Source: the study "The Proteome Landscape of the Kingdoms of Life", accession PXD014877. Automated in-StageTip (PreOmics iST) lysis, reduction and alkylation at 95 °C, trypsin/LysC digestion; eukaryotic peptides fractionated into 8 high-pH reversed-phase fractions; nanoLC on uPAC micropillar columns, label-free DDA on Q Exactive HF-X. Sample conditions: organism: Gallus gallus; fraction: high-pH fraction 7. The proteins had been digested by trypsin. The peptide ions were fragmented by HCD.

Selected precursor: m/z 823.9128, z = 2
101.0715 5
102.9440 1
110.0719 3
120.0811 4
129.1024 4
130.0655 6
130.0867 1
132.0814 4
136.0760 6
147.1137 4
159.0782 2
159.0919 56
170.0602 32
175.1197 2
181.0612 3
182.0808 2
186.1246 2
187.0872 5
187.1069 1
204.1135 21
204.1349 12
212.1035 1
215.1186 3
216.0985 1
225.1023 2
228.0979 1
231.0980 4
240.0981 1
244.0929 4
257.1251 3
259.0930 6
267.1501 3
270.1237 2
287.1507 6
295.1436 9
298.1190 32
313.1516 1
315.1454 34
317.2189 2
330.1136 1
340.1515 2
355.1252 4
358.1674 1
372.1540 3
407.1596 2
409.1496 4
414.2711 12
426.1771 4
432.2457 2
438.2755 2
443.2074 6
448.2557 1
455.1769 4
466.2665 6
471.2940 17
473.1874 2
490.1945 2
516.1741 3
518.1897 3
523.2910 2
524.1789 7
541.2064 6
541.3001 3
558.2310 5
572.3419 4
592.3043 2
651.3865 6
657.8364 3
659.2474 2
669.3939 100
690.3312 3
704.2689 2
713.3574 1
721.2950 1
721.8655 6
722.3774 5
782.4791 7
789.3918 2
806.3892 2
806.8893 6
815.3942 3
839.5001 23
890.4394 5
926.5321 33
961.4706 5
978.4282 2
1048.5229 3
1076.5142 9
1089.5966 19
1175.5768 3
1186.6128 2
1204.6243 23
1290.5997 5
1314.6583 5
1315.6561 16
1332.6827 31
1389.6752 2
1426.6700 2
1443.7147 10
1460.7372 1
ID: WQQDYSGLPTGPLGK
Estimated confidence: 99%
Mods: none
Calculated monoisotopic mass: 1645.8100 Da
Mass error: +0.6 ppm
Explained intensity: 70%
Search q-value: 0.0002
Protein match: ATP synthase, H+ transporting, mitochondrial Fo complex subunit s (factor B) (ATP5S, F1NBU5)
Protein's organism: Gallus gallus
Precursor neutral mass: 1645.811 Da
What each peak is:
Q immonium	101.0715
y1-H2O	129.1024
y1-NH3	130.0867
Y immonium	136.0760
y1	147.1137
TG internal	159.0782
W immonium	159.0919
y2-H2O	186.1246
y2-NH3	187.1069
y2	204.1349
QD-CO internal	216.0985
QD internal	244.0929
QQ internal	257.1251
a2	287.1507
b2-NH3	298.1190
b2	315.1454
y3	317.2189
QQD internal	372.1540
QDY internal	407.1596
y4	414.2711
b3-NH3	426.1771
b3	443.2074
PTGPL internal	466.2665
y5	471.2940
PTGPLG internal	523.2910
b4-NH3	541.2064
b4	558.2310
y6	572.3419
y7-H2O	651.3865
y13-H2O++	657.8364
y7	669.3939
b5-NH3	704.2689
b5	721.2950
y14-H2O++	721.8655
y8	782.4791
precursor-NH3++	815.3942
y9	839.5001
y10	926.5321
b8	978.4282
y11	1089.5966
y12-H2O	1186.6128
y12	1204.6243
y13-NH3	1315.6561
y13	1332.6827
b13-NH3	1426.6700
y14	1460.7372